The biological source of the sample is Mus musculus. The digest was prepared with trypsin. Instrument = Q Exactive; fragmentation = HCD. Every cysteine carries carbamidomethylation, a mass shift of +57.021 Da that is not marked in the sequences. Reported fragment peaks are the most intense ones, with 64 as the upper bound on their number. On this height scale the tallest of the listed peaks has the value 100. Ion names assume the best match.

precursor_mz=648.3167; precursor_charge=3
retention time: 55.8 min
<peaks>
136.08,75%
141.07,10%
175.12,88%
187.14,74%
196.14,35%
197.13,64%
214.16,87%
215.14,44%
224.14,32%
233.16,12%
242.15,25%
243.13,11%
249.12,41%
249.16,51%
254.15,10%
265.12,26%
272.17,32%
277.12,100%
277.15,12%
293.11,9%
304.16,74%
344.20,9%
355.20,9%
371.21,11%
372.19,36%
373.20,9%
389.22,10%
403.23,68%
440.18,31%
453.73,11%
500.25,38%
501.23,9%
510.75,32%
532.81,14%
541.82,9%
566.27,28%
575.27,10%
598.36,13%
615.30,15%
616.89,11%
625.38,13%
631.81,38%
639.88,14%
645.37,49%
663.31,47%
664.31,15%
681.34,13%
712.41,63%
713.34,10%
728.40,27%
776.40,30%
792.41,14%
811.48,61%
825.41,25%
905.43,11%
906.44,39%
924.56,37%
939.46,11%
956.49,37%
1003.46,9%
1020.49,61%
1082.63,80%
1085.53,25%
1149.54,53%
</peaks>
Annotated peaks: y1 +R at 175.12, y2 +E at 304.16, y3 +V at 403.23, y4 +K[+114.0429] at 645.37, y5 +M[+15.9949] at 792.41, y6 +N at 906.44, y6++ at 453.73, y7 +N at 1020.49, y7++ at 510.75, y8 +E at 1149.54, y8++ at 575.27, y9++ +L at 631.81, y10++ +Y at 713.34, b2 +QL at 242.15, b3 +F at 389.22, y5-CH4SO at 728.40, y7-CH4SO at 956.49, y7-NH3 at 1003.46, y8-CH4SO at 1085.53, y8-H2O++ at 566.27, y10-CH4SO++ at 681.34, b2-H2O at 224.14, b3-H2O at 371.21, b3-NH3 at 372.19, b4-H2O at 500.25, b4-NH3 at 501.23, b5-H2O at 663.31, b5-NH3 at 664.31, b6-H2O at 776.40, b7-H2O at 905.43, a2 at 214.16, LE-CO internal at 215.14, LE internal at 243.13, FE-CO internal at 249.12, YL-CO internal at 249.16, EY-CO internal at 265.12, FE internal at 277.12, YL internal at 277.15, EY internal at 293.11, FEY internal at 440.18, Y immonium at 136.08
Best hit: QLFEYLENNM[+15.9949]K[+114.0429]VER (prob. 0.99)
Modifications: oxidation on M10 and a diglycine remnant of ubiquitin on K11; Share of listed intensity explained: 70%; Cleavages seen: 12 of 13; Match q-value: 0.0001; Protein's organism: Mus musculus; Stretches of unproven order: Q1-L2